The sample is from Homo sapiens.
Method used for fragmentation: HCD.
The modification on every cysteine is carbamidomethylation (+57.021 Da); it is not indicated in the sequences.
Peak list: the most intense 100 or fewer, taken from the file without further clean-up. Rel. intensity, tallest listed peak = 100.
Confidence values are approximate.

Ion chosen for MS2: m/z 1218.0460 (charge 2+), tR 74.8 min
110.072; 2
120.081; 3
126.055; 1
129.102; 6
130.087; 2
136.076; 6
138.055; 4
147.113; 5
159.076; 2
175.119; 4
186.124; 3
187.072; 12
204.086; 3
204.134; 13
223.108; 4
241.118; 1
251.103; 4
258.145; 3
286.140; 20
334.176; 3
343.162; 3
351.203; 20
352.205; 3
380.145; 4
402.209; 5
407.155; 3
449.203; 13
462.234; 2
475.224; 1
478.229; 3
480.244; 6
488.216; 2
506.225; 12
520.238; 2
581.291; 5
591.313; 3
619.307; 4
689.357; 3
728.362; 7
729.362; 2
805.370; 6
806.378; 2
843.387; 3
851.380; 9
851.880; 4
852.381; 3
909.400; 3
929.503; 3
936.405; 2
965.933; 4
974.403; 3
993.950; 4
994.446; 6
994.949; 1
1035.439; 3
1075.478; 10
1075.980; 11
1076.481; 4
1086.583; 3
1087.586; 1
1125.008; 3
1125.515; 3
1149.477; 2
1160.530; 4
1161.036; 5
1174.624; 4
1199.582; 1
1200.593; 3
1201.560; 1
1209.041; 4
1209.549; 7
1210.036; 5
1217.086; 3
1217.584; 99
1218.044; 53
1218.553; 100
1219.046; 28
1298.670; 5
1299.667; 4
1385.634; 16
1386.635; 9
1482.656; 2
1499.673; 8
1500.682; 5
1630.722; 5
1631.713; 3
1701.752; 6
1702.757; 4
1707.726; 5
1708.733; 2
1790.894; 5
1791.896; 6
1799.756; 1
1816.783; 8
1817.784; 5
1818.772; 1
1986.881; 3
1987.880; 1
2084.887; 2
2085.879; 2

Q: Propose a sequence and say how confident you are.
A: N(deam)AVYGIDAMNPSSRDDFTEFGK
Posterior probability: 0.99
Runners-up: -

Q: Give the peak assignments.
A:
y1	147.113
y2	204.134
y3	351.203
y4	480.244
y5	581.291
y6	728.362
y7	843.387
y10	1201.560
y12	1385.634
y13	1499.673
y14	1630.722
y15	1701.752
y15(2+)	851.380
y16	1816.783
y18	1986.881
y18(2+)	993.950
y19(2+)	1075.478
y20(2+)	1125.008
y21(2+)	1160.530
b2	187.072
b3	286.140
b4	449.203
b5	506.225
b6	619.307
b8	805.370
b9	936.405
b16	1707.726
b19	2084.887
y1-H2O	129.102
y1-NH3	130.087
y2-H2O	186.124
y3-NH3	334.176
y4-H2O	462.234
y13-NH3	1482.656
y16-NH3	1799.756
b5-H2O	488.216
a2	159.076
a3	258.145
a5	478.229
a6	591.313
prec-H2O(2+)	1209.041
prec(2+)	1218.044
immonium F	120.081
immonium Y	136.076
y3 13C	352.205
y6 13C	729.362
b8 13C	806.378
y15(2+) 13C	851.880
y15(2+) 13C2	852.381
y18(2+) 13C	994.446
y18(2+) 13C2	994.949
y19(2+) 13C	1075.980
y19(2+) 13C2	1076.481
y20(2+) 13C	1125.515
y21(2+) 13C	1161.036
prec-H2O(2+) 13C	1209.549
prec(2+) 13C	1218.553
prec(2+) 13C2	1219.046
y12 13C	1386.635
y13 13C	1500.682
y14 13C	1631.713
y15 13C	1702.757
b16 13C	1708.733
y16 13C	1817.784
y16 13C2	1818.772
y18 13C	1987.880
b19 13C	2085.879

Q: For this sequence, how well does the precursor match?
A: +1.1 ppm, based on a calculated m/z of 1218.0446.

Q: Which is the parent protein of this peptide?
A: Eukaryotic translation initiation factor 3 subunit J (EIF3J, O75822), residues 140 to 161.

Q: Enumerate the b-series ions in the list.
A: b2, b3, b4, b5, b6, b8, b9, b16 and b19.

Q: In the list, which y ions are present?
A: y1, y2, y3, y4, y5, y6, y7, y10, y12, y13, y14, y15, y16, y18, y19, y20 and y21.